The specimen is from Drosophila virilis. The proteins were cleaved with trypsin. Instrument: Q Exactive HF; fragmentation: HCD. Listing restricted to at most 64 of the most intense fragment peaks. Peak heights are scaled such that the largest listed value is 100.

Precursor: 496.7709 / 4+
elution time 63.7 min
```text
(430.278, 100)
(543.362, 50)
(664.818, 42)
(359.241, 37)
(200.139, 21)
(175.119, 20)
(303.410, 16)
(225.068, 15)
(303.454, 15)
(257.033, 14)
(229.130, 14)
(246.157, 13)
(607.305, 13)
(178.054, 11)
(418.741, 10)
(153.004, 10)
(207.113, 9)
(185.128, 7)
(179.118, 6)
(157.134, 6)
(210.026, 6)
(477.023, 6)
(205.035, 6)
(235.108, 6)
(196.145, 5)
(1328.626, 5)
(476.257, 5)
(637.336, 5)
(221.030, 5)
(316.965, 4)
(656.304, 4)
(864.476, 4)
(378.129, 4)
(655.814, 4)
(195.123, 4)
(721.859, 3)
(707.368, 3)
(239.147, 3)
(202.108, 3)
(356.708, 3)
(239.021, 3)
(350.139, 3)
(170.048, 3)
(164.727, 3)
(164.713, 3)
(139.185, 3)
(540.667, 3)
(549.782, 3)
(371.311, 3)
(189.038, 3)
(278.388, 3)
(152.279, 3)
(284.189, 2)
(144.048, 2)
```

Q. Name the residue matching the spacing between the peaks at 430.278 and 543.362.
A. Gap: 113.084 | Match: leucine or isoleucine (L/I) | Residue mass: 113.084

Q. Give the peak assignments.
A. {"y1": 175.119, "y2": 246.157, "y3": 359.241, "y4": 430.278, "y5": 543.362, "b8": 864.476, "b9++": 476.257, "b11++": 607.305, "b12": 1328.626, "b12++": 664.818, "y2-NH3": 229.130, "b12-H2O++": 655.814, "b12-NH3++": 656.304, "a2": 200.139, "int(LA-CO)": 157.134, "int(LA)": 185.128, "int(SF-CO)": 207.113, "int(SF)": 235.108, "int(FDD)": 378.129}

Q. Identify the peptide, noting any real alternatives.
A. NIKHSGNISFDDILAIAR - 0.99

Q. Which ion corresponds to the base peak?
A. The identity of the m/z 430.278 peak is y4: the last 4 residues (AIAR), charge 1+.

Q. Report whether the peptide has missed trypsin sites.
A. 1, after K3.

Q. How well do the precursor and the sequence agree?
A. Referenced to the computed m/z of 496.7707, the error is +0.4 ppm.